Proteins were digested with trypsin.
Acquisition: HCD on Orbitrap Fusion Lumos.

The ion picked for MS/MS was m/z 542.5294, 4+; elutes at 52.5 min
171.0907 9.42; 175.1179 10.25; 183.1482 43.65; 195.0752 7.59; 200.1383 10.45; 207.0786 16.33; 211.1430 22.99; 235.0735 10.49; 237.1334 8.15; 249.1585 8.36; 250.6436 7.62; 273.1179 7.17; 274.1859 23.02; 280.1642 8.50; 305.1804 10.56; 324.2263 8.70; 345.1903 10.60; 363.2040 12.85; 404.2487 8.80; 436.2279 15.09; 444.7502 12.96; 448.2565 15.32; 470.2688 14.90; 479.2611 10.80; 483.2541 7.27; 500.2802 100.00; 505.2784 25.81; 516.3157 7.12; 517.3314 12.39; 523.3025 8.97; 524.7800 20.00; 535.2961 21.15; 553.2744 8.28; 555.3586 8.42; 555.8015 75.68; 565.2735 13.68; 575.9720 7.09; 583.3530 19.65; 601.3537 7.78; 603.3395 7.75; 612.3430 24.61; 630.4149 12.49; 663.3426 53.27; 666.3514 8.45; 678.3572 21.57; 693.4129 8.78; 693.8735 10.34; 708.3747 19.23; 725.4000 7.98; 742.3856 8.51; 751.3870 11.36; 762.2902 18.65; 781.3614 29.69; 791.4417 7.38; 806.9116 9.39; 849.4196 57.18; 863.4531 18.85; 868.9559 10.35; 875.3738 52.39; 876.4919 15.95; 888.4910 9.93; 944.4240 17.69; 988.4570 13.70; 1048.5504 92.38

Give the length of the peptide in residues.
19 residues.

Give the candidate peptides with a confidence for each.
1. VHAQVMDYLTNGIPERPAR (prob. 0.99)

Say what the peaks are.
y1+ (175.1179) | y6+ (725.4000) | y6++ (363.2040) | y7+++ (280.1642) | y8++ (448.2565) | y9++ (505.2784) | y10++ (555.8015) | y11++ (612.3430) | y12++ (693.8735) | y13++ (751.3870) | b2+ (237.1334) | b4+ (436.2279) | b5+ (535.2961) | b7+ (781.3614) | b8+ (944.4240) | y6-NH3+ (708.3747) | y11-H2O++ (603.3395) | y13-H2O++ (742.3856) | internal-TNG (273.1179)

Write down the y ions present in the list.
y1, y6, y7, y8, y9, y10, y11, y12 and y13.

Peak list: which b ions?
b2, b4, b5, b7 and b8.

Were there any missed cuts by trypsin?
No missed sites.

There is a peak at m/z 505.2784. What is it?
m/z 505.2784: y9++, the last 9 residues (NGIPERPAR), charge 2+.